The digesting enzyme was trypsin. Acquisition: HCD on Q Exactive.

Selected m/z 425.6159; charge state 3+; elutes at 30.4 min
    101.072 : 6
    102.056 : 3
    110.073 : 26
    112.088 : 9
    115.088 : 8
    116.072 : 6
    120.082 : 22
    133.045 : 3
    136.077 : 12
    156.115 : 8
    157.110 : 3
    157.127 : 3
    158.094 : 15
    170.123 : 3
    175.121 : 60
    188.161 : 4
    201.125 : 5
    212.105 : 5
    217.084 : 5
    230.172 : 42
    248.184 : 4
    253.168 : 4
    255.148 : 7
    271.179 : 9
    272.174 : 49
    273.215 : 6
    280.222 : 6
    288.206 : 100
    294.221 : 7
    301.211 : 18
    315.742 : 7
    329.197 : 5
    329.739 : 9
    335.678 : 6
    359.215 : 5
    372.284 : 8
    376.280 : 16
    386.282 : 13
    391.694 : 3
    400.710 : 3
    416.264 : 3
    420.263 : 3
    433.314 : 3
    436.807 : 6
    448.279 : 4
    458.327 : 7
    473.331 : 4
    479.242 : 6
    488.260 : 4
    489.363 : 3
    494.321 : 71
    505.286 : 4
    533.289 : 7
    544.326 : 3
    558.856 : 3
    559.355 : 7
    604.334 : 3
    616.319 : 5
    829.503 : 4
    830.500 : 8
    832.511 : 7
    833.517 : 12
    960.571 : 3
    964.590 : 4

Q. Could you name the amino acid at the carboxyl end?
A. The residue is arginine (R).

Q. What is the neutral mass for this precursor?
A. Multiplying (m/z − 1.00728) by 3 gives a neutral mass of 1273.826 Da.

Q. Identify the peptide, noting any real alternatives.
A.
- [+229.1629]-K[+229.1629]ALTDLR - 0.95

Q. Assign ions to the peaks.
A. 112.09: Imm-R-NH3, 157.11: y1-H2O, 158.09: y1-NH3, 175.12: y1, 217.08: int(TD), 230.17: intact tag, 271.18: y2-NH3, 288.21: y2, 294.22: b1^2+, 329.74: b2^2+, 386.28: b3^2+, 436.81: b4^2+, 494.32: b5^2+

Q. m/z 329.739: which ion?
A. What appears at m/z 329.739 is b2^2+, namely the first 2 residues (KA), charge 2+.